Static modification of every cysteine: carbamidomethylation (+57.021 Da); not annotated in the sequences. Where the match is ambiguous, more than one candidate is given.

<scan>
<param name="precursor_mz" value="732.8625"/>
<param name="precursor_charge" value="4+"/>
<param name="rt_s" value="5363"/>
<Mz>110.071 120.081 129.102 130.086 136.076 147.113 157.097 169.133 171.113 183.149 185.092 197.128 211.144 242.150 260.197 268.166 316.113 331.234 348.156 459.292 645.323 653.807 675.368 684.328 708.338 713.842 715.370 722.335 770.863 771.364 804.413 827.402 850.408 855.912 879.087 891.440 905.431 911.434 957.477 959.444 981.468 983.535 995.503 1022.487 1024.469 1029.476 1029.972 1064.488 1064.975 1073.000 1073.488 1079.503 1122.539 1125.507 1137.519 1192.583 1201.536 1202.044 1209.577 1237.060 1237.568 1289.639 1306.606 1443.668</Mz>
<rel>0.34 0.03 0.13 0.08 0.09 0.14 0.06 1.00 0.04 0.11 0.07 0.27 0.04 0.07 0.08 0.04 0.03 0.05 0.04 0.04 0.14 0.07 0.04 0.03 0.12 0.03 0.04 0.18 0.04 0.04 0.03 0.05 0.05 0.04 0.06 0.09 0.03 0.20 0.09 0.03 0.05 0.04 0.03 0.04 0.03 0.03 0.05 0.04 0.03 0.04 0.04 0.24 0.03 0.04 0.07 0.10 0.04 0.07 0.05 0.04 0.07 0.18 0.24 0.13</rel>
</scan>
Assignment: PVPSYIQRPDYADHPLGMSESEQALK [0.99]
Chemical formula: C129H198N34O42S
Share of listed intensity explained: 65%
Bond coverage: 14 of 25
Protein: Methionine aminopeptidase 1 (Metap1, Q8BP48)
Neutral mass: 2927.421 Da
Stretches of unproven order: P1-V2, S4-A12, D13-H14, S21-E22
Peak identities: 110.071 (immonium H) | 129.102 (y1-H2O+) | 130.086 (y1-NH3+) | 136.076 (immonium Y) | 147.113 (y1+) | 157.097 (internal PS-CO) | 169.133 (a2+) | 171.113 (internal LG) | 183.149 (internal PL-CO) | 185.092 (internal PS) | 197.128 (b2+) | 211.144 (internal PL) | 242.150 (internal IQ) | 260.197 (y2+) | 268.166 (internal PLG) | 331.234 (y3+) | 348.156 (internal PSY) | 459.292 (y4+) | 645.323 (y12++) | 675.368 (y6+) | 771.364 (y14++) | 804.413 (y7+) | 879.087 (y23+++) | 891.440 (y8+) | 911.434 (y24+++) | 1022.487 (y9+) | 1079.503 (y10+) | 1192.583 (y11+) | 1289.639 (y12+)

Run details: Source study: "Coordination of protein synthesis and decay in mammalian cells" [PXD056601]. Sampled organism(s): Mus musculus. Proteins were digested with trypsin. The mass spectrometer used was Orbitrap Exploris 480, with HCD as the fragmentation method.